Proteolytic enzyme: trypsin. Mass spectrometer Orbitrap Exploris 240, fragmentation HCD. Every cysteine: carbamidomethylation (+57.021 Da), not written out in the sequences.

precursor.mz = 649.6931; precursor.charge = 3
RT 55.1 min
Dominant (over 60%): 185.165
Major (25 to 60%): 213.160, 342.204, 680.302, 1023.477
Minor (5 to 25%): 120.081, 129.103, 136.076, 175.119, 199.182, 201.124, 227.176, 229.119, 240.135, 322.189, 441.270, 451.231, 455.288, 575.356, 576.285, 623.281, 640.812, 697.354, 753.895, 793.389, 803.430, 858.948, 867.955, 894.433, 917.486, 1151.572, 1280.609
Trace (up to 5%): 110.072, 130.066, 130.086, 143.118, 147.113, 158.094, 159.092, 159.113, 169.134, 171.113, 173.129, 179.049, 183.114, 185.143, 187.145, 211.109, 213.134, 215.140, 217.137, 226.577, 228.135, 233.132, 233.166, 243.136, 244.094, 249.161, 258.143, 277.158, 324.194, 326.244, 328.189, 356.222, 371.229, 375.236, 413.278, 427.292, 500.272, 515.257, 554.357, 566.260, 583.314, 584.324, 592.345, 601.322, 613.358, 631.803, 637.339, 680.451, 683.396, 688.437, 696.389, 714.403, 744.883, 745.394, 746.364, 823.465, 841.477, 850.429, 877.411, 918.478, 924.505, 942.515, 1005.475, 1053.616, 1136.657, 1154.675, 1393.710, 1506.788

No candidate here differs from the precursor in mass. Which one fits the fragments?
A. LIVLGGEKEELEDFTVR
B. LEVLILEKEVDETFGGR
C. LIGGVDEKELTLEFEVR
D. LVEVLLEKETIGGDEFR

(D)
Matched b and y ion counts: 6 for A, 6 for B, 3 for C and 26 for D.

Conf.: confident, 99%
Ions assigned:
- y1, 175.119
- y2, 322.189
- y3, 451.231
- y4, 566.260
- y5, 623.281
- y6, 680.302
- y7, 793.389
- y8, 894.433
- y9, 1023.477
- y10, 1151.572
- y10++, 576.285
- y11, 1280.609
- y11++, 640.812
- y12, 1393.710
- y12++, 697.354
- y13, 1506.788
- y13++, 753.895
- y14++, 803.430
- y15++, 867.955
- y16++, 917.486
- b2, 213.160
- b3, 342.204
- b4, 441.270
- b5, 554.357
- b9, 1053.616
- b10, 1154.675
- y1-NH3, 158.094
- y8-NH3, 877.411
- y9-H2O, 1005.475
- y11-H2O++, 631.803
- y13-H2O++, 744.883
- y15-H2O++, 858.948
- b3-H2O, 324.194
- b10-H2O, 1136.657
- a2, 185.165
- a4, 413.278
- int(IG-CO), 143.118
- int(IG), 171.113
- int(TI-CO), 187.145
- int(LL-CO), 199.182
- int(VE-CO), 201.124
- int(VE-H2O), 211.109
- int(TI), 215.140
- int(LL), 227.176
- int(IGG), 228.135
- int(VE), 229.119
- int(EK-H2O), 240.135
- int(LE), 243.136
- int(EK), 258.143
- int(VLL), 326.244
- int(VEV), 328.189
- int(LLE), 356.222
- int(LEK), 371.229
- int(EVLL), 455.288
- int(LEKE), 500.272
- imm(F), 120.081